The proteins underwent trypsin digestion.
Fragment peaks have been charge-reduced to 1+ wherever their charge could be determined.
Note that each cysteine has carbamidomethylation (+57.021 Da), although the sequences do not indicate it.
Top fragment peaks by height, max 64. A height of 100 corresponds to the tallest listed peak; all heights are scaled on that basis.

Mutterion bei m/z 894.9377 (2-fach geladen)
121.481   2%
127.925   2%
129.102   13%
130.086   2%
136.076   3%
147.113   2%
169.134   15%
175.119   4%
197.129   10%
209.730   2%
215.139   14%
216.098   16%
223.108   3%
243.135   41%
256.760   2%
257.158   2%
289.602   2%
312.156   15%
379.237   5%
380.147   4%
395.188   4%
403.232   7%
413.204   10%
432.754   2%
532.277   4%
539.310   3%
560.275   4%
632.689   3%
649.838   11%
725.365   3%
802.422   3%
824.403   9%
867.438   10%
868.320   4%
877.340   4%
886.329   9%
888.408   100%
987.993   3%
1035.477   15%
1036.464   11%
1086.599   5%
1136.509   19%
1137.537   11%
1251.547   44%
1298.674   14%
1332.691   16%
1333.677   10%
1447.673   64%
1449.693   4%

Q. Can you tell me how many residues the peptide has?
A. It has 16 residues.

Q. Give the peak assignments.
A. y1 at 175.119 | y3 at 403.232 | y8 at 888.408 | y9 at 1035.477 | y11 at 1251.547 | y13 at 1447.673 | b2 at 243.135 | a2 at 215.139 | int. VP-CO at 169.134 | int. VP at 197.129 | int. PVD at 312.156 | int. PVDT at 413.204 | int. PVDTF at 560.275

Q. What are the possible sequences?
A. LEVPVDTFPSGEDVER
Certainty: 99%

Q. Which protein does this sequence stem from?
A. ATP-citrate synthase (LOC113505697, A0A7E5WTZ2, Trichoplusia ni), residues 151 to 166.

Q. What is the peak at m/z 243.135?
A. mz=243.135; ion=b2; description=the first 2 residues (LE), charge 1+

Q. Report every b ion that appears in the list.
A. b2.